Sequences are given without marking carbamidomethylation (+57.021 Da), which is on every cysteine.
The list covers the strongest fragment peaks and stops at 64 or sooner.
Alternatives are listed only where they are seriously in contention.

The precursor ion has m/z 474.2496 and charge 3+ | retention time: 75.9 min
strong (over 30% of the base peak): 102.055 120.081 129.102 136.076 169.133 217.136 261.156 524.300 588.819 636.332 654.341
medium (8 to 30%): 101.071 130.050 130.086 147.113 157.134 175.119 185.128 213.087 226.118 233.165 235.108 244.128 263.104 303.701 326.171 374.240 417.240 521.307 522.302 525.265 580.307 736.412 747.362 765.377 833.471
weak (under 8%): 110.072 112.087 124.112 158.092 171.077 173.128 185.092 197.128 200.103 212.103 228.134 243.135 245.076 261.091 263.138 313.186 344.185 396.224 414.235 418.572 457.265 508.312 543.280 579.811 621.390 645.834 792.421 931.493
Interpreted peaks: {"101.071": "immonium Q", "102.055": "immonium E", "120.081": "immonium F", "129.102": "y1-H2O+", "130.086": "y1-NH3+", "147.113": "y1+", "157.134": "a2+", "185.128": "b2+", "244.128": "y2-NH3+", "261.156": "y2+", "313.186": "b3+", "374.240": "y3+", "396.224": "b4-H2O+", "414.235": "b4+", "521.307": "y4+", "525.265": "b5-H2O+", "543.280": "b5+", "636.332": "y5+", "747.362": "y6-H2O+", "765.377": "y6+"}
Likeliest peptide: LAQTELEDFINK
Conf.: 0.99
PTMs: none
Monoisotopic mass: 1419.7246 Da
Precursor mass error: +1.7 ppm
Cleavages seen: 10 of 11
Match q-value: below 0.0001
Protein: GntR family transcriptional regulator (IGS65_002340, A0AAX1K3N4)
Protein positions: 88-99
Taxon: Streptococcus mutans
Observed mass: 1419.727 Da
Residues whose order the peaks leave open: L1-A2

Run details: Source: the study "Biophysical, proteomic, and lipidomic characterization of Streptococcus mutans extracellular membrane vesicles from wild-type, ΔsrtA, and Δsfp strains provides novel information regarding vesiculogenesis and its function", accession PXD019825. The sample was prepared from Streptococcus mutans serotype C. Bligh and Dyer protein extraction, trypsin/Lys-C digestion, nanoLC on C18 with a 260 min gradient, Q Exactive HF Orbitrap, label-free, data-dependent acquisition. Recorded for this sample: material: cytoplasmic membrane; medium: Terleckyj defined medium; genotype: srtA deletion. The proteins had been digested by trypsin. Instrument used: Q Exactive HF.